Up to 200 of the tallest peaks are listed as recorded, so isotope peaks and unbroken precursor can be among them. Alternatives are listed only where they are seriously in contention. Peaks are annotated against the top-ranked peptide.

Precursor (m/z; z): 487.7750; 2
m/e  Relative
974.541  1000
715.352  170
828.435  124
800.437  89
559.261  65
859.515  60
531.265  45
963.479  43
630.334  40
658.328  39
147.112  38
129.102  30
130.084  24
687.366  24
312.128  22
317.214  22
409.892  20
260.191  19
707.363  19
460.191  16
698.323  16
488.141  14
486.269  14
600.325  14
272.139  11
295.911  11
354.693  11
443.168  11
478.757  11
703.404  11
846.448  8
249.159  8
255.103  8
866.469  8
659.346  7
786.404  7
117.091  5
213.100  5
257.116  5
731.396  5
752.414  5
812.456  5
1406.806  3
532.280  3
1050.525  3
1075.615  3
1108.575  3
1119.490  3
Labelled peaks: parent (974.541) | b7 (715.352) | b8 (828.435) | a8 (800.437) | b5 (559.261) | y8 (859.515) | a5 (531.265) | a6 (630.334) | b6 (658.328) | y1 (147.112) | y1-H2O (129.102) | y1-NH3 (130.084) | b3-NH3 (312.128) | y3 (317.214) | y2 (260.191) | b4 (460.191) | b7-NH3 (698.323) | b2 (272.139) | b4-NH3 (443.168) | y7 (703.404) | b2-NH3 (255.103)
Matches:
* DRGMVVGIK | confident
Error: -2.5 ppm | Explained intensity: 87% | Bonds covered: 7 of 8

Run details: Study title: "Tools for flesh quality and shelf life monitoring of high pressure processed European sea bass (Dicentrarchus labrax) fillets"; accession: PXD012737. Sample: Dicentrarchus labrax. The study tests how high pressure processing (600 MPa, 25 °C, 5 min) affects the quality and shelf life of European sea bass fillets stored at 2 °C, compared with unprocessed control fillets. Label-free SWATH-MS proteomics was run on pooled myofibrillar and sarcoplasmic protein extracts from control and processed fillets after short-term and long-term storage. Digested with trypsin. Instrument for these spectra: TripleTOF 5600.